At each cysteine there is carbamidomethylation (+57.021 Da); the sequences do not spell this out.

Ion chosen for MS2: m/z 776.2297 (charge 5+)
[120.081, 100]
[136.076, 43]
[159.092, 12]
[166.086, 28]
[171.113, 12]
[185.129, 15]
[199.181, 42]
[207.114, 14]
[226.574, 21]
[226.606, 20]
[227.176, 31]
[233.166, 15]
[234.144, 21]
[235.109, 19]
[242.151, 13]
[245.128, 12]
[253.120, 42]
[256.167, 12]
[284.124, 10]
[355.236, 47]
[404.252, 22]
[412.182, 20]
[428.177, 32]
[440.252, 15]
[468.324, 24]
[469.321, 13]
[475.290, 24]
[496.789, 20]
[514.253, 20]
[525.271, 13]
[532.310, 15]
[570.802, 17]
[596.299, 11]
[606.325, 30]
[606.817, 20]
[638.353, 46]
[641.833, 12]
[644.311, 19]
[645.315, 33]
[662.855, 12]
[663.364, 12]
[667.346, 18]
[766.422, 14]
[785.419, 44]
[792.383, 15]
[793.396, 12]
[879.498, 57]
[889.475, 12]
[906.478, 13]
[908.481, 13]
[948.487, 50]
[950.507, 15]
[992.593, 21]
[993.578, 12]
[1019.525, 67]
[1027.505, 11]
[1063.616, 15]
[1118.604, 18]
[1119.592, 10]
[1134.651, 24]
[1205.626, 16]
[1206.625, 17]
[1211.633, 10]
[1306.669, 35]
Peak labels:
| m/z | ion |
|---|---|
| 120.081 | imm(F) |
| 136.076 | imm(Y) |
| 171.113 | int(VA) |
| 185.129 | int(LA) |
| 199.181 | a(2) |
| 207.114 | int(AY-CO) |
| 227.176 | b(2) |
| 234.144 | y(2) |
| 235.109 | int(AY) |
| 242.151 | int(IQ) |
| 256.167 | int(LAA) |
| 355.236 | b(3) |
| 404.252 | y(4) |
| 412.182 | int(PQGE) |
| 428.177 | int(PTND) |
| 468.324 | b(4) |
| 475.290 | y(5) |
| 525.271 | int(PQGEL) |
| 638.353 | y(6) |
| 785.419 | y(7) |
| 879.498 | b(8) |
| 948.487 | y(8) |
| 992.593 | b(9) |
| 1019.525 | y(9) |
| 1063.616 | b(10) |
| 1118.604 | y(10) |
| 1134.651 | b(11) |
| 1205.626 | y(11) |
| 1206.625 | y(11) iso1 |
| 1306.669 | y(12) |
Proposed peptides:
1. IIQLPQGELAAPTNDINTTVALALLTSVAYFYAGLSK, 90%
Modified residues: none
Calculated monoisotopic mass: 3876.0925 Da
Error: +5.1 ppm
Bond coverage: 17 of 36
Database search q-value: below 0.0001
Protein's organism: Arabidopsis thaliana

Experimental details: Organism(s): Arabidopsis thaliana. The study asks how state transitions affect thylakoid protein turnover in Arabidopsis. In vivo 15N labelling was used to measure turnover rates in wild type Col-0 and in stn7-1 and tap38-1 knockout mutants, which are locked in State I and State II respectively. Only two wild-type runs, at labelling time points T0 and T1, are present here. The sample: strain: Col-0; genotype: wild type; treatment: 15N metabolic labelling. The peptides come from proteins digested with trypsin. For these measurements the instrument was Orbitrap Exploris 240 and fragmentation was done by HCD.